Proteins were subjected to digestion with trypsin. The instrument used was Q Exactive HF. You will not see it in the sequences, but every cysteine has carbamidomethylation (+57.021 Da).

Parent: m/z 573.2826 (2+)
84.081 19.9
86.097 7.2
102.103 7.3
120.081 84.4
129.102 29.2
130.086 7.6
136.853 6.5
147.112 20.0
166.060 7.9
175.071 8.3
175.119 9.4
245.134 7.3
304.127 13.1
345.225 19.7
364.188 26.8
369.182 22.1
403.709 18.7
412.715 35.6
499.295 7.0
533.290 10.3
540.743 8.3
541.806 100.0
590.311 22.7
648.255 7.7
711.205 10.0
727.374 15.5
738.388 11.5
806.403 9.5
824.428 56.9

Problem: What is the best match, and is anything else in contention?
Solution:
* SSFPHGVASEK	99%

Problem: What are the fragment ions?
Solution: y_1 at 147.112, y_5 at 533.290, y_6 at 590.311, y_7 at 727.374, y_7++ at 364.188, y_8 at 824.428, y_8++ at 412.715, b_2 at 175.071, y_1-H2O at 129.102, y_1-NH3 at 130.086, y_8-H2O at 806.403, y_8-H2O++ at 403.709, b_3-H2O at 304.127, immonium K-NH3 at 84.081, immonium F at 120.081

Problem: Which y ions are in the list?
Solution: y1, y5, y6, y7 and y8.

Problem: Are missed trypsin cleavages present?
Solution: None.

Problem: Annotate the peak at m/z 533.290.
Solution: The ion y_5 gives the peak at m/z 533.290; it corresponds to the last 5 residues (VASEK), charge 1+.

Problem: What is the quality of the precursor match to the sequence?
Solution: m/z (calc) = 573.2829; error = -0.6 ppm.